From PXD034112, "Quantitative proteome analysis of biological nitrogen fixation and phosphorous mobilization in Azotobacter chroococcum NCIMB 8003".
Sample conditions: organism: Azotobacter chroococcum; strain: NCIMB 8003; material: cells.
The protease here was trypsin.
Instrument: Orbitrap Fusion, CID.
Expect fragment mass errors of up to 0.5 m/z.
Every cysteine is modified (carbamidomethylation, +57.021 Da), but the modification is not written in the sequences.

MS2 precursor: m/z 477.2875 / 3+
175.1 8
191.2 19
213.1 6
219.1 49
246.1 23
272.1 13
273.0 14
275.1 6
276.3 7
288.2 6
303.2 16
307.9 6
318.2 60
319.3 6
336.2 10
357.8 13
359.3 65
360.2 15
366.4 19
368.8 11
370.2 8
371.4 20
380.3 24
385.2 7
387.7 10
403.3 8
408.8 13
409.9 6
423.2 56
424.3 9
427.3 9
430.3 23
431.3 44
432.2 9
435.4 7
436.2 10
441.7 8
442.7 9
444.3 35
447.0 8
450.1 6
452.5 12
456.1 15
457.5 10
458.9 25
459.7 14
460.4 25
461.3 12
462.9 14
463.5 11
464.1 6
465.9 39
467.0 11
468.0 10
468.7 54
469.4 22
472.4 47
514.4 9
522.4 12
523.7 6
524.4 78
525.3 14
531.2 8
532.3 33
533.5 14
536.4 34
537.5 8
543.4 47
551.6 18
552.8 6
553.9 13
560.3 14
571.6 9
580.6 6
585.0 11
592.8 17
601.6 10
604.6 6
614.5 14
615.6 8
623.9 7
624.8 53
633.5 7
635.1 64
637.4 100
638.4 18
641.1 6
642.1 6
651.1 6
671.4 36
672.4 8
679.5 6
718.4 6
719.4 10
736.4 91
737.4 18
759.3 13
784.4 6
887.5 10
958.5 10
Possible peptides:
1) FNDRLLGAALLAR [0.99]
Mods: none; Chemical formula: C64H108N20O17; Monoisotopic mass: 1428.8201 Da; Explained intensity: 23%; Bond coverage: 8 of 12
Explained peaks: 175.1 y1+ +R | 246.1 y2+ +A | 359.3 y3+ +L | 472.4 y4+ +L | 543.4 y5+ +A | 614.5 y6+ +A | 307.9 y6++ | 671.4 y7+ +G | 336.2 y7++ | 585.0 y11++ | 380.3 b6++ | 408.8 b7++ +G | 887.5 b8+ +A | 444.3 b8++ | 958.5 b9+ +A | 536.4 b10++ +L | 592.8 b11++ +L | 371.4 b6-H2O++ | 672.4 y7+ iso1